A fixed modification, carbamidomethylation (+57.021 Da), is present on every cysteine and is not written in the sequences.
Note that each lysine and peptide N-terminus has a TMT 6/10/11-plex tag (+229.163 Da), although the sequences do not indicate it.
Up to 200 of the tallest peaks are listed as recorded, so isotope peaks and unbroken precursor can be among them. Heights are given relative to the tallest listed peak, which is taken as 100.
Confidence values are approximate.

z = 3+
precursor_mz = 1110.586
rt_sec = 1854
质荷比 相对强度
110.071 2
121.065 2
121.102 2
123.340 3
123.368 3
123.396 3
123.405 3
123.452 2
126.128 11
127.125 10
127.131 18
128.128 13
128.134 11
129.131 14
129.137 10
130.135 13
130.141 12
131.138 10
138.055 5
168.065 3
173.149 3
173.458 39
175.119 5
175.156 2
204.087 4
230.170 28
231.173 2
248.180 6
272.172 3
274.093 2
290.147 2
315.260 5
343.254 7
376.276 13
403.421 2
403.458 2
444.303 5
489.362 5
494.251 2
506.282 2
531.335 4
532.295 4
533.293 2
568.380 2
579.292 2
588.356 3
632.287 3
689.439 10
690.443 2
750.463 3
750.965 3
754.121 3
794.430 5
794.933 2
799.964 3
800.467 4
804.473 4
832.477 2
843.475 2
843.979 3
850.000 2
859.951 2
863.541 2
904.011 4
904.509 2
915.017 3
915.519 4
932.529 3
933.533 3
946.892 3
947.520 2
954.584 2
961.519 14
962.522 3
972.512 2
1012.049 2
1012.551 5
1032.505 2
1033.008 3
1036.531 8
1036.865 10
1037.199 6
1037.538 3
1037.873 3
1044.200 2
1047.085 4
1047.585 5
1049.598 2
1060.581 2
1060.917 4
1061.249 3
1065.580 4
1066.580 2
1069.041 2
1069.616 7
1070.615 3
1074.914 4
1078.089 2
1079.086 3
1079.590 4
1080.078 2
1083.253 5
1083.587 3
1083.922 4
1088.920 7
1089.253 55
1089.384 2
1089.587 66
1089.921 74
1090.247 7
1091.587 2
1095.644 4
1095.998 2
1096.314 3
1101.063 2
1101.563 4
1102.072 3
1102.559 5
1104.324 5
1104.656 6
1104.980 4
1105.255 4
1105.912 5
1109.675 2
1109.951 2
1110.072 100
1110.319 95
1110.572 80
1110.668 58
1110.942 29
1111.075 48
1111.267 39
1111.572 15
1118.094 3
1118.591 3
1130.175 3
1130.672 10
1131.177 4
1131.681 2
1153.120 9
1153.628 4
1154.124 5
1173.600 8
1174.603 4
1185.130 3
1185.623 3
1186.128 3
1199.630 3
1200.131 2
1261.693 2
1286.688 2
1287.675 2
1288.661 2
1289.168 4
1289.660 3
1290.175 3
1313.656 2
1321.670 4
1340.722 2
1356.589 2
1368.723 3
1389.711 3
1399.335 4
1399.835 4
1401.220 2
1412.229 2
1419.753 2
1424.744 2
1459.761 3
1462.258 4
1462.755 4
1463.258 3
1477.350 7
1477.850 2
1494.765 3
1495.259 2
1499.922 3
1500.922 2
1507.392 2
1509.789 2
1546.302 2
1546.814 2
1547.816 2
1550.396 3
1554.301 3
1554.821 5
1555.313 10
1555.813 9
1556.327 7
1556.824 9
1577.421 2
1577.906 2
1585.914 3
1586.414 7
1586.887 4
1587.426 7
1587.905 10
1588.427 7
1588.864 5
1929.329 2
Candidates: {"ITSGPFEPDLYKSEM[Oxidation]EVQDAELK": "99%"}
PTMs: oxidation on M15
Theoretical neutral mass: 3328.7357 Da
Explained intensity: 34%
Protein: Proliferation-associated protein 2G4 (PA2G4, Q9UQ80)
Observed mass: 3328.736 Da
Stretches of unproven order: P5-F6, P8-D9, Y11-K12, M15-V17, A20-E21
Assignments:
reporter 126.128
reporter 127.125
reporter 127.131
reporter 128.128
reporter 128.134
reporter 129.131
reporter 129.137
reporter 130.135
reporter 130.141
reporter 131.138
tag ion 230.170
tag ion M+1 231.173
a1 315.260
b1 343.254
y1 376.276
b2 444.303
y2 489.362
b3 531.335
b4 588.356
y4 689.439
y4 M+1 690.443
y5 804.473
b6 832.477
b12^2+ 904.011
b12^2+ M+1 904.509
y6 932.529
y6 M+1 933.533
b13^2+ 947.520
b7 961.519
b7 M+1 962.522
b14^2+ 1012.049
b14^2+ M+1 1012.551
y14-64^2+ 1047.085
y14-64^2+ M+1 1047.585
y14^2+ 1079.086
y14^2+ M+1 1079.590
p-64^3+ 1089.253
p-64^3+ M+1 1089.587
p-64^3+ M+2 1089.921
p-64^3+ M+3 1090.247
y16-64^2+ 1153.120
y16-64^2+ M+1 1153.628
y16-64^2+ M+2 1154.124
b9 1173.600
b9 M+1 1174.603
y16^2+ 1185.130
y16^2+ M+1 1185.623
y16^2+ M+2 1186.128
b17^2+ 1199.630
b17^2+ M+1 1200.131
b10 1286.688

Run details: The sample was taken from Homo sapiens. Conditions of this sample: material: sperm from semen; clinical group: normal. Peptides were produced with trypsin as the protease. The measurements used Orbitrap Fusion as the mass spectrometer and HCD for fragmentation.